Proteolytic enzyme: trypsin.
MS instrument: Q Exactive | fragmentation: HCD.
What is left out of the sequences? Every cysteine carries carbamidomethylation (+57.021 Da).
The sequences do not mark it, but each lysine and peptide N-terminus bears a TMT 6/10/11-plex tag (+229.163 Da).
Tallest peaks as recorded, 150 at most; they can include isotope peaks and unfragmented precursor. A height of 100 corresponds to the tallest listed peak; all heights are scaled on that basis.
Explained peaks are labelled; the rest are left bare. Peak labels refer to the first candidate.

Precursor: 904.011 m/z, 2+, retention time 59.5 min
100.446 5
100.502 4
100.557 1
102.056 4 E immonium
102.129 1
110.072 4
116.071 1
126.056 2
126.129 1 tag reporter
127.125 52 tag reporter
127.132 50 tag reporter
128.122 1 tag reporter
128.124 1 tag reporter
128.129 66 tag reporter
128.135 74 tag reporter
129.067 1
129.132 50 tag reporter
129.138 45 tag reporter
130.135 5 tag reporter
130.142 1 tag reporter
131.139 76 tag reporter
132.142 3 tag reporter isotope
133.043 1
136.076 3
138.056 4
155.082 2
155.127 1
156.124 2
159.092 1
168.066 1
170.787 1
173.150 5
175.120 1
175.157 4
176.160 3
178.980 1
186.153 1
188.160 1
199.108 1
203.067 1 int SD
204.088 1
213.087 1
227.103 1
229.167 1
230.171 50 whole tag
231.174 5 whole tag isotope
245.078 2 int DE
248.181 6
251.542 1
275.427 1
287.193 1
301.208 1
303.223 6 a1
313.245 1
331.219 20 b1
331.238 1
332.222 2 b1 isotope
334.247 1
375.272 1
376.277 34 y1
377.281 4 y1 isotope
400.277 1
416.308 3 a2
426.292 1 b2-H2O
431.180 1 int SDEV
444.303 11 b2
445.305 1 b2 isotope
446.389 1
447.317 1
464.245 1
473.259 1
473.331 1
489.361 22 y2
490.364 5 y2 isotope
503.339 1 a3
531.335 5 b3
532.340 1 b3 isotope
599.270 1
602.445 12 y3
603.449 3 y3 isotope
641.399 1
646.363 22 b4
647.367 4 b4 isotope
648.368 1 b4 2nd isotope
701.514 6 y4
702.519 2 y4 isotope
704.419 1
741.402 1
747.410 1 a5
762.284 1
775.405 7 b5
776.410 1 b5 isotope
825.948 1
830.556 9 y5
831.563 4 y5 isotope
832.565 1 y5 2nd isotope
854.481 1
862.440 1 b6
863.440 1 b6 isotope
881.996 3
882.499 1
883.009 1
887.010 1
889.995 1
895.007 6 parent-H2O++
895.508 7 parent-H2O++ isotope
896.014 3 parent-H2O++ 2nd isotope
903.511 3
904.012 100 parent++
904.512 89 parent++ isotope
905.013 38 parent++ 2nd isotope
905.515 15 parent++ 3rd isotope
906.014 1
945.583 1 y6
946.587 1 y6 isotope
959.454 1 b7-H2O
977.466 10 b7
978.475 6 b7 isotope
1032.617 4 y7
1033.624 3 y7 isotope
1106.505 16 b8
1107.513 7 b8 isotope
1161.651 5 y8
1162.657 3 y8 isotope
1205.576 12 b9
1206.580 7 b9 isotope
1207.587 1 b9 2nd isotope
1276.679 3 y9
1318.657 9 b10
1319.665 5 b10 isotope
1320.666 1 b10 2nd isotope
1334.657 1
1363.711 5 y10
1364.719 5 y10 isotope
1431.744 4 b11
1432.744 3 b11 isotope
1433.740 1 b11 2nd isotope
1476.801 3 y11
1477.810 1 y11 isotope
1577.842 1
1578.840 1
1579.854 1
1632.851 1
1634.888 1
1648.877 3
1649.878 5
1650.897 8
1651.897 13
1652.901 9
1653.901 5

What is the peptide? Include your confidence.
TLSDESDEVILK
Posterior probability: 99%